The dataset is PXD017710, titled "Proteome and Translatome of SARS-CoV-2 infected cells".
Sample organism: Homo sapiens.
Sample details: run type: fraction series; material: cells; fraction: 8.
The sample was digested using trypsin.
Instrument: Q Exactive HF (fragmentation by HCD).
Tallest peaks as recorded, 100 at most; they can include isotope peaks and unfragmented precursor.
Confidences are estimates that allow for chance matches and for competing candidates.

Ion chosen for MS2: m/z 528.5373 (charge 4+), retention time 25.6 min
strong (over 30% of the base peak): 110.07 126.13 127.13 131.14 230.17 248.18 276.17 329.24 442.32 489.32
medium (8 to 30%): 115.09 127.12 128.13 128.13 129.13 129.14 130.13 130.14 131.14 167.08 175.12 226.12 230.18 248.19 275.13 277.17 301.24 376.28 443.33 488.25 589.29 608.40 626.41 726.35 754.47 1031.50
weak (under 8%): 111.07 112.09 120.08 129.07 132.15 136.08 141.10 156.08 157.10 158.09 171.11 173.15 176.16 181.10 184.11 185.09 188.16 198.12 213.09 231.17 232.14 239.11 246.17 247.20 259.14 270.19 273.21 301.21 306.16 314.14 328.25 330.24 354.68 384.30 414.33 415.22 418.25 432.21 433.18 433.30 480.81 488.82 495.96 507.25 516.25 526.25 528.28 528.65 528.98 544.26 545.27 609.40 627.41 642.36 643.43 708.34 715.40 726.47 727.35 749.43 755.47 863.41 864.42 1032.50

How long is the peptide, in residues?
17 residues in total.

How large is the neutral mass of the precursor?
A neutral mass of 2110.120 Da follows from (m/z − 1.00728) × 4.

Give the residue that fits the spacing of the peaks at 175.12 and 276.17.
They sit 101.05 apart, and that matches threonine (T) (residue mass 101.05).

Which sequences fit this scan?
(+229.16)-VLPSQTPQPAHHTPDTR
Posterior probability: 99%
Lower-ranked matches: -

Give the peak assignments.
175.12 -> y1, 276.17 -> y2, 488.25 -> y4, 589.29 -> y5, 726.35 -> y6, 863.41 -> y7, 432.21 -> y7^2, 1031.50 -> y9, 516.25 -> y9^2, 329.24 -> b1, 442.32 -> b2, 626.41 -> b4, 754.47 -> b5, 158.09 -> y1-17, 259.14 -> y2-17, 708.34 -> y6-18, 354.68 -> y6-18^2, 507.25 -> y9-18^2, 608.40 -> b4-18, 301.24 -> a1, 414.33 -> a2, 726.47 -> a5, 157.10 -> internal-PS-28, 167.08 -> internal-PS-18, 185.09 -> internal-PS, 198.12 -> internal-PQ-28, 213.09 -> internal-PD, 226.12 -> internal-PQ, 239.11 -> internal-HT, 275.13 -> internal-HH, 306.16 -> internal-PAH, 314.14 -> internal-TPD, 544.26 -> internal-PAHHT, 110.07 -> Imm-H, 112.09 -> Imm-R-17, 230.17 -> intact tag, 126.13 -> reporter, 127.12 -> reporter, 127.13 -> reporter, 128.13 -> reporter, 128.13 -> reporter, 129.13 -> reporter, 129.14 -> reporter, 130.13 -> reporter, 130.14 -> reporter, 131.14 -> reporter, 131.14 -> reporter, 111.07 -> Imm-H isotope, 132.15 -> reporter isotope, 231.17 -> intact tag isotope, 277.17 -> y2 isotope, 330.24 -> b1 isotope, 443.33 -> b2 isotope, 609.40 -> b4-18 isotope, 627.41 -> b4 isotope, 727.35 -> y6 isotope, 755.47 -> b5 isotope, 864.42 -> y7 isotope, 1032.50 -> y9 isotope